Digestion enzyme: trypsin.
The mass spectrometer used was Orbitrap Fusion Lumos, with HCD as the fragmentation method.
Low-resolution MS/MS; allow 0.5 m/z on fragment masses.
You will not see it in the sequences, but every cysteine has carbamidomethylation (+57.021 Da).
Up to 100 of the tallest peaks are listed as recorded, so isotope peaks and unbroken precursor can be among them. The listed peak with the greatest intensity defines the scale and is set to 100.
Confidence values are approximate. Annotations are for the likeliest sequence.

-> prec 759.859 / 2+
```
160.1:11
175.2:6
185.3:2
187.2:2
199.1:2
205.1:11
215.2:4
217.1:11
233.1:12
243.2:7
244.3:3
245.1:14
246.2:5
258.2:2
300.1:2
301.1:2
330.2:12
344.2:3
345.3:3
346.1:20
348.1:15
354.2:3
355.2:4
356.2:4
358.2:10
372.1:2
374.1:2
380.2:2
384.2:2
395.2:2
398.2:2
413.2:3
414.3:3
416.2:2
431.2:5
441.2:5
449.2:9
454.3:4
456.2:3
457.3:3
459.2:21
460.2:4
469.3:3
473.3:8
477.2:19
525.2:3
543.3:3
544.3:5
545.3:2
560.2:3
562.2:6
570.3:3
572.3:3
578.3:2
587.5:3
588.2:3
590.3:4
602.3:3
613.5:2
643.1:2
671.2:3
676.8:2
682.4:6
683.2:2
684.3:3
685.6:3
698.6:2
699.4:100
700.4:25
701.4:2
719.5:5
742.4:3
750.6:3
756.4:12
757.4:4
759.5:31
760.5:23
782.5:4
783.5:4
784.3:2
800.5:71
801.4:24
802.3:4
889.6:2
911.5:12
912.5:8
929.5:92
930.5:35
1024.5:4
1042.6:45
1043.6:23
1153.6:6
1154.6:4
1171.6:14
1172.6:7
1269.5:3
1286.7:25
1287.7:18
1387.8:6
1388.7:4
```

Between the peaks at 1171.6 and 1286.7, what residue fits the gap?
Gap 115.1: aspartate (D), residue mass 115.0.

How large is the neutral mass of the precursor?
Take the m/z, subtract 1.00728, multiply what remains by 2, and you get 1517.703 Da.

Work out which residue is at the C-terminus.
R (arginine).

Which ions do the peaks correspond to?
175.2 -> y(1), 205.1 -> a(2), 233.1 -> b(2), 246.2 -> y(2), 330.2 -> b(3)-H2O, 348.1 -> b(3), 449.2 -> a(4), 459.2 -> b(4)-H2O, 460.2 -> b(4)-H2O iso1, 473.3 -> y(4), 477.2 -> b(4), 562.2 -> a(5), 572.3 -> b(5)-H2O, 590.3 -> b(5), 602.3 -> y(5), 682.4 -> y(6)-NH3, 683.2 -> y(6)-NH3 iso1, 699.4 -> y(6), 700.4 -> y(6) iso1, 782.5 -> y(7)-H2O, 800.5 -> y(7), 801.4 -> y(7) iso1, 911.5 -> y(8)-H2O, 912.5 -> y(8)-H2O iso1, 929.5 -> y(8), 930.5 -> y(8) iso1, 1024.5 -> y(9)-H2O, 1042.6 -> y(9), 1043.6 -> y(9) iso1, 1153.6 -> y(10)-H2O, 1171.6 -> y(10), 1172.6 -> y(10) iso1, 1286.7 -> y(11), 1287.7 -> y(11) iso1, 1387.8 -> y(12), 1388.7 -> y(12) iso1

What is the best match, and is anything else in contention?
MTDELETPEQVAR, 99%

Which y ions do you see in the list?
y1, y2, y4, y5, y6, y7, y8, y9, y10, y11 and y12.

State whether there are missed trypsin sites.
No missed sites.

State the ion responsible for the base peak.
The annotation at m/z 699.4 is y(6), which stands for the last 6 residues (PEQVAR), charge 1+.